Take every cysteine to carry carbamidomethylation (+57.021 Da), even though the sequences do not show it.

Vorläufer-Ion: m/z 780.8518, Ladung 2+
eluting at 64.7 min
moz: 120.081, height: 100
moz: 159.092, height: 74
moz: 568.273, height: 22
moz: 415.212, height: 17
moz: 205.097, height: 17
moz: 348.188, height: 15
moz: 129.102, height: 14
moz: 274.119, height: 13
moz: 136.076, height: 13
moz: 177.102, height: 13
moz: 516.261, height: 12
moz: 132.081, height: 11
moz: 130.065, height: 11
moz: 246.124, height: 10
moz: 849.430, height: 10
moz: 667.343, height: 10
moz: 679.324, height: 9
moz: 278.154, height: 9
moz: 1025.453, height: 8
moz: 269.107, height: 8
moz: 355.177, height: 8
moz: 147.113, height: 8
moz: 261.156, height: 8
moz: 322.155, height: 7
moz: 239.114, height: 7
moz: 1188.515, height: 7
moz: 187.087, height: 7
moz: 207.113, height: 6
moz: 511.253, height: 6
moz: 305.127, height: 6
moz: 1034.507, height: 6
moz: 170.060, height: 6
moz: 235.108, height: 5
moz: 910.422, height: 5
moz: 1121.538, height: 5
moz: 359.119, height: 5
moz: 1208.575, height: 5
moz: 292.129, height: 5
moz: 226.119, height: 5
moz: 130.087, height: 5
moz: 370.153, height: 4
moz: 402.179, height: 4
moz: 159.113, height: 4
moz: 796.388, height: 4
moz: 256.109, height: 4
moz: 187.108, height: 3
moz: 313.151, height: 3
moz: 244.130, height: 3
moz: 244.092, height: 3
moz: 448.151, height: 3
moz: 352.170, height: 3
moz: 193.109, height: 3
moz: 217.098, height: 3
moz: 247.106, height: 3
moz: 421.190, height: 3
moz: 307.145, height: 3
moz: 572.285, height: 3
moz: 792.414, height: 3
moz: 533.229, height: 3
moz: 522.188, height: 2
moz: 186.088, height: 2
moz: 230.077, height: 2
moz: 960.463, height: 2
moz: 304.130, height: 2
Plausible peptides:
  VSWYDNEVGYSNK, 0.99
Theoretical neutral mass: 1559.6892 Da; Error: -0.1 ppm; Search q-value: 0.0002; Organism: Proteus mirabilis; Observed mass: 1559.689 Da
Peak identities:
ion	m/z
y1-H2O+	129.102
y1-NH3+	130.087
immonium Y	136.076
y1+	147.113
immonium W	159.092
a2+	159.113
b2+	187.108
y2-NH3+	244.130
y2+	261.156
y3+	348.188
b3-H2O+	355.177
internal DNE	359.119
y4+	511.253
y5+	568.273
y6+	667.343
y7+	796.388
y8+	910.422
y9+	1025.453
y10+	1188.515

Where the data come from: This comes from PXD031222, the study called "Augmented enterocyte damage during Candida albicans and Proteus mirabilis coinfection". Organisms in this study: Candida albicans and Proteus mirabilis HI4320. Experimental condition: strain: HI4320; medium: KBM cell culture medium; treatment: none (unconditioned medium); time: 5 h. Digest: trypsin. Instrument = Q Exactive HF.